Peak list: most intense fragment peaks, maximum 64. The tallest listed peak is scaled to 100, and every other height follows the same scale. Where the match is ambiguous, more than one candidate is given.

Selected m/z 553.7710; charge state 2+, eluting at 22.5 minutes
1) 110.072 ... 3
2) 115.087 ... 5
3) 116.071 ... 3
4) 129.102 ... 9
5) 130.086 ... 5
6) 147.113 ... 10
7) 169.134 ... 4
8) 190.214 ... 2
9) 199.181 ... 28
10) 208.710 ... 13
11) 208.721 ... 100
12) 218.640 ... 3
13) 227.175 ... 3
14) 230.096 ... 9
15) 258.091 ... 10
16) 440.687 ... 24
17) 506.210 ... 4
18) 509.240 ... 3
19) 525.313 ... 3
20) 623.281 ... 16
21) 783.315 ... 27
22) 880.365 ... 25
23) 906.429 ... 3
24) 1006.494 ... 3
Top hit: LIPC(cam)GGC(cam)TTK, near certain
Elemental formula: C45H79N13O15S2
Calculated mass: 1105.5260 Da
Mass error: +1.3 ppm
Bond coverage: 5 of 9
Ion assignments:
1) 110.072 ... 3 = ?
2) 115.087 ... 5 = ?
3) 116.071 ... 3 = ?
4) 129.102 ... 9 = y1-H2O
5) 130.086 ... 5 = y1-NH3
6) 147.113 ... 10 = y1
7) 169.134 ... 4 = ?
8) 190.214 ... 2 = ?
9) 199.181 ... 28 = a2
10) 208.710 ... 13 = ?
11) 208.721 ... 100 = ?
12) 218.640 ... 3 = ?
13) 227.175 ... 3 = b2
14) 230.096 ... 9 = int(PC(cam)-CO)
15) 258.091 ... 10 = int(PC(cam))
16) 440.687 ... 24 = y8^2
17) 506.210 ... 4 = ?
18) 509.240 ... 3 = y4
19) 525.313 ... 3 = ?
20) 623.281 ... 16 = y6
21) 783.315 ... 27 = y7
22) 880.365 ... 25 = y8
23) 906.429 ... 3 = ?
24) 1006.494 ... 3 = ?

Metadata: Sample source (organism): Macrostomum lignano. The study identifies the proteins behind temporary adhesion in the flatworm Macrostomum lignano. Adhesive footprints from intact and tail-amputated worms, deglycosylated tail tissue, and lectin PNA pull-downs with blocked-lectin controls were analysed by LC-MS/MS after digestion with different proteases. Footprint, tail tissue or PNA pull-down proteins reduced (DTT), alkylated (iodoacetamide), digested with trypsin, chymotrypsin, V8, LysC or LysN, ZipTip C18 cleanup; nano-HPLC C18 column coupled to Q Exactive. Sample details: strain: DV1; material: tail tissue; extract: deglycosylated. Enzymatic digestion was performed using trypsin. Precursors were fragmented using HCD; instrument: Q Exactive.